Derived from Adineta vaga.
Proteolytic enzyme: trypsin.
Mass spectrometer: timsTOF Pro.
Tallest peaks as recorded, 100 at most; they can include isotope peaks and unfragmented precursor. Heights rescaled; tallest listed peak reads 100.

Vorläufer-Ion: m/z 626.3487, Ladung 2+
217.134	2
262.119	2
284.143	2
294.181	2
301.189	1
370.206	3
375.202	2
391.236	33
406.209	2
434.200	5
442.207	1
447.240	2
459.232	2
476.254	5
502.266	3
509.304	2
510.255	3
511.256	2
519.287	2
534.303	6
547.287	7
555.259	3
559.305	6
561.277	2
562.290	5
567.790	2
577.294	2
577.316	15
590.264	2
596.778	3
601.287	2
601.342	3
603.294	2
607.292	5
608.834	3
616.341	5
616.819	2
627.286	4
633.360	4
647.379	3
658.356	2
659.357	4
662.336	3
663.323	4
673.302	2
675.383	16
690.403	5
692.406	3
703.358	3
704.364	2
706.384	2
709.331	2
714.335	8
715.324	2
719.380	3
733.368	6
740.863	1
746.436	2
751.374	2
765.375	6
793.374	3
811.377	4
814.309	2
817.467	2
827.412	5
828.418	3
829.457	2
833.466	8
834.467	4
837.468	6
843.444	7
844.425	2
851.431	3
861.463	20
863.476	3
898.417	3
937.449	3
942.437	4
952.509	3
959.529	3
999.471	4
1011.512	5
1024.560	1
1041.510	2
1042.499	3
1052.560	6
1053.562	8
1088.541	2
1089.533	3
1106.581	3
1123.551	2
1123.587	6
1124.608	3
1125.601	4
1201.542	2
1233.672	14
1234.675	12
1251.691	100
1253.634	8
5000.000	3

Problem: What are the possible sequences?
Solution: KATNFLWPFK
Assignment confidence: very high, 99%
Runners-up: none in contention

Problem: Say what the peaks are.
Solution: 294.181 y2, 301.189 b3, 375.202 internal NFL, 391.236 y3, 447.240 internal FLW, 476.254 y7++, 559.305 y4-H2O, 577.316 y4, 658.356 b6-NH3, 675.383 b6, 690.403 y5, 833.466 a7, 834.467 a7 iso1, 837.468 y6, 843.444 b7-H2O, 861.463 b7, 1052.560 y8, 1106.581 y9-NH3, 1123.587 y9, 1251.691 prec